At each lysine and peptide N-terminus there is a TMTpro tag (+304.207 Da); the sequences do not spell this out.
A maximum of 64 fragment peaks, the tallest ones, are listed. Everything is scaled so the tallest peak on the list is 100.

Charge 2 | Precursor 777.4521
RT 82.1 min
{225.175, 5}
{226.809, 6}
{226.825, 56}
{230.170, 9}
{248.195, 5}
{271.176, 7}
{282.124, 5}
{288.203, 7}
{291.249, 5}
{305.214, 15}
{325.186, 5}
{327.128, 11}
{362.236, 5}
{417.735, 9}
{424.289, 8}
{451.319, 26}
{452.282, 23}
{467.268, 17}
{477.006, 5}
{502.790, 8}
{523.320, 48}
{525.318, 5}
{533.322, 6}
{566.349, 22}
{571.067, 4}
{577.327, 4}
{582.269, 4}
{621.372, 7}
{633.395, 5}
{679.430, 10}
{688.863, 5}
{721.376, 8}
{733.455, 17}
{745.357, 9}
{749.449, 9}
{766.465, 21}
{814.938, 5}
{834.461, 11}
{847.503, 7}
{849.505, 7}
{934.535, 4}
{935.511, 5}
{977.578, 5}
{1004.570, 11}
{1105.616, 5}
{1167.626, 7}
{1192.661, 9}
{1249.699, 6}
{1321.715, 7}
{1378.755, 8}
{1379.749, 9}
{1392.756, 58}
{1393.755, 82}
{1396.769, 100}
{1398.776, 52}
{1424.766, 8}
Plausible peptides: {"GSGAGSLVAYVLR": 0.90}
Mods: only the fixed ones | Monoisotopic mass: 1552.8898 Da | Explained intensity: 12% | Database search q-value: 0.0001 | Protein's organism: Bdellovibrio bacteriovorus | Neutral mass: 1552.890 Da | Order not fixed by the main ion series: S2-A4, G5-S6, L12-R13
Labelled peaks:
| m/z | ion |
|---|---|
| 271.176 | y2-NH3 |
| 288.203 | y2 |
| 305.214 | tag ion |
| 362.236 | b1 |
| 577.327 | b4 |
| 621.372 | y5 |
| 721.376 | b6 |
| 834.461 | b7 |
| 977.578 | y9 |
| 1004.570 | b9 |
| 1167.626 | b10 |
| 1192.661 | y12 |

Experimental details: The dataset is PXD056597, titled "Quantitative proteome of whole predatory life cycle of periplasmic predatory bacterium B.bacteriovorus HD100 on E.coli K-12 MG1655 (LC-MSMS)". The sample was obtained from Bdellovibrio bacteriovorus HD100. Recorded for this sample: strain: HD100 and K-12 MG1655; material: cell pellet; genotype: wild type; medium: Ca/HEPES buffer. Protease for the digest: trypsin. The data come from Orbitrap Fusion Lumos.